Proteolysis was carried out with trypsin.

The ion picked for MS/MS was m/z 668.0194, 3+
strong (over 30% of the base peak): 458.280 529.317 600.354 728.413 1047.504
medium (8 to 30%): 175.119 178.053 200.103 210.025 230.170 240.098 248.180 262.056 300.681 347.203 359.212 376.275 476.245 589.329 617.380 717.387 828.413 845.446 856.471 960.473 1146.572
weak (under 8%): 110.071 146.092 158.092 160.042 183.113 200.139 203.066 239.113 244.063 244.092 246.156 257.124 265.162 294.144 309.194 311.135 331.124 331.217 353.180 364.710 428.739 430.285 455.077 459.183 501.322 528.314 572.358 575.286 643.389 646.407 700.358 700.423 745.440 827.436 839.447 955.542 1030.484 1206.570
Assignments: 158.092 y1-NH3 | 175.119 y1 | 200.103 AQ internal | 203.066 SD internal | 230.170 whole tag | 244.092 DQ internal | 246.156 y2 | 257.124 QQ internal | 331.124 SDQ internal | 331.217 a1 | 347.203 y3 | 359.212 b1 | 430.285 a2 | 458.280 b2 | 459.183 SDQQ internal | 476.245 y4 | 501.322 a3 | 529.317 b3 | 572.358 a4 | 589.329 y5 | 600.354 b4 | 700.358 y6-NH3 | 700.423 a5 | 717.387 y6 | 728.413 b5 | 827.436 y7-H2O | 828.413 y7-NH3 | 839.447 b6-NH3 | 845.446 y7 | 856.471 b6 | 955.542 b7 | 960.473 y8 | 1030.484 y9-NH3 | 1047.504 y9 | 1146.572 y10
Plausible peptides:
* (tmt)-EVAAQQVSDQQLETAR	high, 99%
Explained intensity: 74%
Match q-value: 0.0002
Measured neutral mass: 2001.036 Da
Order not shown by the fragments: none